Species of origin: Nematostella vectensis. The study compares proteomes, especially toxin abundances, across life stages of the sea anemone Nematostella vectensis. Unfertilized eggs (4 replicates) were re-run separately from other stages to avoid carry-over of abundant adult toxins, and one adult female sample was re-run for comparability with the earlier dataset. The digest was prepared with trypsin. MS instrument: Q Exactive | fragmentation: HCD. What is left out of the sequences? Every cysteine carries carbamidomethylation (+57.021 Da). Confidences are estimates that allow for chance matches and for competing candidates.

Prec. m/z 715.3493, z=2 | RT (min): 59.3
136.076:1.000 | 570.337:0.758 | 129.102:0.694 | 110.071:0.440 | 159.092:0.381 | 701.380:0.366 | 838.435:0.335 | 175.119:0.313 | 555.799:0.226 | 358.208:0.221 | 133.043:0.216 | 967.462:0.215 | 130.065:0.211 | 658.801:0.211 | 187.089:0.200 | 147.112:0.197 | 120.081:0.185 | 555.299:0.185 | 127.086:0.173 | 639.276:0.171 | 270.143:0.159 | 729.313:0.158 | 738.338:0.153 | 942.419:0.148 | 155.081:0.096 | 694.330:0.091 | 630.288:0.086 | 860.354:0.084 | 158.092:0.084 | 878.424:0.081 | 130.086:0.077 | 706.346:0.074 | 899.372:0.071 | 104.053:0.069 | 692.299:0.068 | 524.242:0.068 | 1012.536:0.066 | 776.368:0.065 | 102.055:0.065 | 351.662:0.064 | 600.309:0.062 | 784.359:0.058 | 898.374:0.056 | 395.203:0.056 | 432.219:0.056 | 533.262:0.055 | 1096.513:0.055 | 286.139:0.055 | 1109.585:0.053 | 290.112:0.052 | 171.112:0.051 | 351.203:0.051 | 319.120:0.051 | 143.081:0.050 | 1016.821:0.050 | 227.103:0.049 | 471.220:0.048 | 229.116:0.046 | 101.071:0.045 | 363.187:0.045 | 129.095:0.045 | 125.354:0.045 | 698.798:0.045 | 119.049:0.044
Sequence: IGYEEHMPGQLR (prob. 0.99)
Modifications: none; Theoretical neutral mass: 1428.6820 Da; Precursor mass error: +1.4 ppm; Backbone bonds with an ion: 8 of 11; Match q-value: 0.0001; Source protein: Clu domain-containing protein (NEMVEDRAFT_v1g60050, A7RFD0); Residues the ladder does not order: P8-L11
Fragment ions:
ion	m/z
y1	175.119
y5	570.337
y6	701.380
y7	838.435
y8	967.462
y9	1096.513
y10^2	630.288
y11^2	658.801
b2	171.112
b6	729.313
b7	860.354
y1-NH3	158.092
prec-H2O^2	706.346
int(PG-CO)	127.086
int(PG)	155.081
immonium Q	101.071
immonium E	102.055
immonium M	104.053
immonium H	110.071
immonium Y	136.076